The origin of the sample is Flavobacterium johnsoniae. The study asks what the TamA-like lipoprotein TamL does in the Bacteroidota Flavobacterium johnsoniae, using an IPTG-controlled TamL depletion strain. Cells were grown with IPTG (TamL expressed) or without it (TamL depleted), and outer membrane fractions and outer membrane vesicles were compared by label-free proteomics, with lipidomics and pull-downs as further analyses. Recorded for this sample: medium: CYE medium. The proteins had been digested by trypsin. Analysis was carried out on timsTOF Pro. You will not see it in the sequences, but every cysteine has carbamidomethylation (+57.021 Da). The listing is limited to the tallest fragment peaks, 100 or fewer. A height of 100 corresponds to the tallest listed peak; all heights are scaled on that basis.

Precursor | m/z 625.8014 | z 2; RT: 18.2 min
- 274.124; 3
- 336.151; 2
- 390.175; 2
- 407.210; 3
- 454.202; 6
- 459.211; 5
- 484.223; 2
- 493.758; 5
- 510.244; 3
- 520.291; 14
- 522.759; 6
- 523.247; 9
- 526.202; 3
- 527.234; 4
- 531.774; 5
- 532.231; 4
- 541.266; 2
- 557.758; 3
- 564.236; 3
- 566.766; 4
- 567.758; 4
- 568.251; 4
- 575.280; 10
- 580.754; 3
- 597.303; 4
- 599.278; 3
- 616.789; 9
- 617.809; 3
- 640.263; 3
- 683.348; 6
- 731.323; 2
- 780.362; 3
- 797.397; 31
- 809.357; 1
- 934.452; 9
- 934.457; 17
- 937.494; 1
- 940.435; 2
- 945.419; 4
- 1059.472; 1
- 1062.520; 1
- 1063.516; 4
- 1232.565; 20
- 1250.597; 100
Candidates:
#1 TSQHNYITMR, probability 99%
Modified residues: none
Monoisotopic mass: 1249.5874 Da
Mass error: +0.7 ppm
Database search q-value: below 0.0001
Peak assignments: 407.210 y3, 520.291 y4, 683.348 y5, 797.397 y6, 934.457 y7, 1062.520 y8, 575.280 y9 2+, 454.202 b4, 568.251 b5, 731.323 b6, 390.175 y3-NH3, 780.362 y6-NH3, 459.211 y7-NH3 2+, 522.759 y8-H2O 2+, 523.247 y8-NH3 2+, 566.766 y9-NH3 2+, 1059.472 b9-NH3, 616.789 p-H2O 2+, 1250.597 p